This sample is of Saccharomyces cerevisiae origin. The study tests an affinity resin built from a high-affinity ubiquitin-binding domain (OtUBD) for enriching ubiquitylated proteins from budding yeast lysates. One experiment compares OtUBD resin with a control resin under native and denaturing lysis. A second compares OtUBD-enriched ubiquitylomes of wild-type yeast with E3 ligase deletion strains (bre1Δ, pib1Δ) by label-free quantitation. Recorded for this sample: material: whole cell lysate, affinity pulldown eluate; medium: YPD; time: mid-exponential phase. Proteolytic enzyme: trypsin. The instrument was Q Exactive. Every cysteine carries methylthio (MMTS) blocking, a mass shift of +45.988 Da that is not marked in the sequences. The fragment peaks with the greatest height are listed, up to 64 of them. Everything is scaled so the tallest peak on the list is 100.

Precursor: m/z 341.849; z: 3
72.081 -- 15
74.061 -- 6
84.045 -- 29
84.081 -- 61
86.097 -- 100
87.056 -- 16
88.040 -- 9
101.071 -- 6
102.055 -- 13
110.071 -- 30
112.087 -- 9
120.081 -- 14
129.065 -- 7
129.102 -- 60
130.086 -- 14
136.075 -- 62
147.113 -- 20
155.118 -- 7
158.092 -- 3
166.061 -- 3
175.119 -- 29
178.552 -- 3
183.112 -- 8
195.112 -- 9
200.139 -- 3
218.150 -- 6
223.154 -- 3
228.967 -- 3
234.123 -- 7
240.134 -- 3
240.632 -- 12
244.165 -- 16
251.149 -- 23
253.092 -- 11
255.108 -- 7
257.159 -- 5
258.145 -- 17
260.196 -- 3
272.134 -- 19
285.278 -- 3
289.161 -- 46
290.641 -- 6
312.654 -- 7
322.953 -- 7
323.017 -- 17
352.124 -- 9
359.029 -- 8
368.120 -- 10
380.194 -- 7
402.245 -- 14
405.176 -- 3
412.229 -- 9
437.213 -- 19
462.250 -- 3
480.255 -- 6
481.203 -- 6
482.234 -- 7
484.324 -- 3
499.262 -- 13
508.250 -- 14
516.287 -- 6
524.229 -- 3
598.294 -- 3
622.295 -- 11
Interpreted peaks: y1+ +R = 175.119; y2+ +N = 289.161; y3+ +I = 402.245; y4+ +N = 516.287; b2+ +LH = 251.149; b3+ +E = 380.194; b4+ +G = 437.213; b5+ +A = 508.250; b6+ +N = 622.295; y1-NH3+ = 158.092; y2-NH3+ = 272.134; y4-NH3+ = 499.262; a2+ = 223.154; a5+ = 480.255; immonium E-H2O = 84.045; immonium L/I = 86.097; immonium N = 87.056; immonium E = 102.055; immonium H = 110.071; immonium R-NH3 = 112.087
Match: LHEGANINR
Match confidence: near certain
Elemental formula: C42H70N16O14 | Intensity explained: 45% | Bonds covered: 7 of 8 | Protein's organism: Saccharomyces cerevisiae